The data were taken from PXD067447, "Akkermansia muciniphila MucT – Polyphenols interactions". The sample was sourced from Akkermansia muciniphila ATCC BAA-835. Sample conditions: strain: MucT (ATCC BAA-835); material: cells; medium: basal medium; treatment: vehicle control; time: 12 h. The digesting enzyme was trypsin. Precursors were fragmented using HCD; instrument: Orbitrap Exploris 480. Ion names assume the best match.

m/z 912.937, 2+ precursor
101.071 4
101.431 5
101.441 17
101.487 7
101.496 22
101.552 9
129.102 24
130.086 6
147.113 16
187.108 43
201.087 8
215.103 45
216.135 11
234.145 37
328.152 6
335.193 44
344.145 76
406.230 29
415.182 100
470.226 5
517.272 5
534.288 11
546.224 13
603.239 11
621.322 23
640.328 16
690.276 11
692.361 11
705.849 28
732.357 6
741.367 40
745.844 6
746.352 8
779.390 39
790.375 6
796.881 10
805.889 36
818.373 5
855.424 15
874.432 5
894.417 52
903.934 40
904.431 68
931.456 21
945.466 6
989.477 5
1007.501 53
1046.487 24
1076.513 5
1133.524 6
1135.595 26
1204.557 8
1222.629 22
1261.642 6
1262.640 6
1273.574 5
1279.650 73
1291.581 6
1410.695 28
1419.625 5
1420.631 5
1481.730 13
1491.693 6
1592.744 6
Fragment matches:
m/z 101.071: immonium Q
m/z 129.102: y1-H2O
m/z 130.086: y1-NH3
m/z 147.113: y1
m/z 187.108: a2
m/z 201.087: int EA
m/z 215.103: b2
m/z 216.135: y2-H2O
m/z 234.145: y2
m/z 335.193: y3
m/z 344.145: b3
m/z 406.230: y4
m/z 415.182: b4
m/z 534.288: y5
m/z 546.224: b5
m/z 603.239: b6
m/z 621.322: y6
m/z 640.328: y13(2+)
m/z 690.276: b7
m/z 692.361: y7
m/z 705.849: y14(2+)
m/z 732.357: y15-H2O(2+)
m/z 741.367: y15(2+)
m/z 745.844: b15(2+)
m/z 746.352: b15(2+) isotope
m/z 779.390: y8
m/z 790.375: a8
m/z 796.881: y16-H2O(2+)
m/z 805.889: y16(2+)
m/z 818.373: b8
m/z 855.424: y17(2+)
m/z 894.417: y9
m/z 903.934: parent-H2O(2+)
m/z 904.431: parent-NH3(2+)
m/z 931.456: b9
m/z 1007.501: y10
m/z 1046.487: b10
m/z 1133.524: b11
m/z 1135.595: y11
m/z 1204.557: b12
m/z 1222.629: y12
m/z 1261.642: y13-H2O
m/z 1262.640: y13-H2O isotope
m/z 1273.574: b13-H2O
m/z 1279.650: y13
m/z 1291.581: b13
m/z 1410.695: y14
m/z 1481.730: y15
Leading candidate: DVEAMGSKIDSASQATSK (0.99)
Modifications: none | Calculated mass: 1823.8571 Da | Share of listed intensity explained: 91% | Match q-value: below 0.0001 | Protein's organism: Akkermansia muciniphila | Precursor neutral mass: 1823.859 Da | Order not fixed by the main ion series: none